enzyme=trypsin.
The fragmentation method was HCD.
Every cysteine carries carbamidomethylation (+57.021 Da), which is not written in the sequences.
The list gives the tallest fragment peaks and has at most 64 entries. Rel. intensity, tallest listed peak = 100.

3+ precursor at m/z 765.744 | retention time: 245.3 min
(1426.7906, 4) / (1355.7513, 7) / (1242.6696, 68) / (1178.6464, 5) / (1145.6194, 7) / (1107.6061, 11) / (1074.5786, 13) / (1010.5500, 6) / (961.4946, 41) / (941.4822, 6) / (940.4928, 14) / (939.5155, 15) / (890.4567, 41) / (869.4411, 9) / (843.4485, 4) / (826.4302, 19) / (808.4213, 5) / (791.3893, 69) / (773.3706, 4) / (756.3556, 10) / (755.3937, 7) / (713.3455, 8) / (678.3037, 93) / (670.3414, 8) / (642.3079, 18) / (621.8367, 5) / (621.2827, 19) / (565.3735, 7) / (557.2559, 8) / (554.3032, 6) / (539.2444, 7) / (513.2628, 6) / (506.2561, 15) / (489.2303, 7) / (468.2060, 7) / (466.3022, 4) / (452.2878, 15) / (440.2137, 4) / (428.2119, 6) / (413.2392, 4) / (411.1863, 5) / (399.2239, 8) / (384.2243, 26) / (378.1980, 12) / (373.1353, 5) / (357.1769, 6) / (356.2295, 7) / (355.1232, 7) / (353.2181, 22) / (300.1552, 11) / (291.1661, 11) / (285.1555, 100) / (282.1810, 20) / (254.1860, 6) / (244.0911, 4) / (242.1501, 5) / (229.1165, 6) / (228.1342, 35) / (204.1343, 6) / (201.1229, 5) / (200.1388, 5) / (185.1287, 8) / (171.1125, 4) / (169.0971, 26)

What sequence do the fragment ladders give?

The precursor is at m/z 765.744, its charge is 3+, and its neutral mass is 2294.210 Da.

Here is the y series, read from the C-terminus and starting from water plus a proton (19.018):
y2 204.1343: +185.1165 = possibly G + K (order not shown)
y3 291.1661: +87.0318 = S
y4 378.1980: +87.0319 = S
y5 506.2561: +128.0581 = Q
y6 621.2827: +115.0266 = D
y7 678.3037: +57.0210 = G
y8 791.3893: +113.0856 = L/I
y9 890.4567: +99.0674 = V
y10 961.4946: +71.0379 = A
y11 1074.5786: +113.0840 = L/I
y12 1145.6194: +71.0408 = A
y13 1242.6696: +97.0502 = P
y14 1355.7513: +113.0817 = L/I
y15 1426.7906: +71.0393 = A
From the last y ion up to MH+: 868.43 = residues not identified by this step

b-ion series, N-terminus onward, starting at 1.007 (a proton):
b2 228.1342: +227.1269 = possibly A + R, or L/I + N, or Q + V (order not shown)
b3 285.1555: +57.0213 = G
b4 384.2243: +99.0688 = V
b5 513.2628: +129.0385 = E
b7 756.3556: +243.0928 = possibly D + Q, or E + N, or G + W (order not shown)
b8 869.4411: +113.0855 = L/I

Combined: {227.1269}GVE{243.0928}LALPALAVLGDQSS{185.1165}. These steps give only the mass of each gap. L = Leu or Ile.

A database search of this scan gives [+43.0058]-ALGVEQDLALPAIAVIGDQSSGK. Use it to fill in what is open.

Gap 227.1269 -> [+43.0058]-AL (227.127)
Gap 243.0928 -> QD (243.086)
Gap 185.1165 -> GK (185.116)
Total: 2294.212 Da calculated, 2294.210 Da from the precursor.

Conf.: 0.99
Fragment assignments: 204.1343 is y(2), 291.1661 is y(3), 378.1980 is y(4), 506.2561 is y(5), 621.2827 is y(6), 678.3037 is y(7), 791.3893 is y(8), 890.4567 is y(9), 961.4946 is y(10), 1074.5786 is y(11), 1145.6194 is y(12), 1242.6696 is y(13), 621.8367 is y(13)^2+, 1355.7513 is y(14), 1426.7906 is y(15), 228.1342 is b(2), 285.1555 is b(3), 384.2243 is b(4), 513.2628 is b(5), 756.3556 is b(7), 869.4411 is b(8), 489.2303 is y(5)-NH3, 200.1388 is a(2), 356.2295 is a(4), 169.0971 is internal-PA, 171.1125 is internal-LG, 185.1287 is internal-LA, 201.1229 is internal-VE-CO, 229.1165 is internal-VE, 244.0911 is internal-QD, 282.1810 is internal-ALP, 300.1552 is internal-DLA, 353.2181 is internal-ALPA, 355.1232 is internal-EQD-H2O, 357.1769 is internal-VEQ, 373.1353 is internal-EQD, 399.2239 is internal-LGVE, 413.2392 is internal-DLAL, 428.2119 is internal-QDLA, 452.2878 is internal-PAIAV, 565.3735 is internal-PAIAVI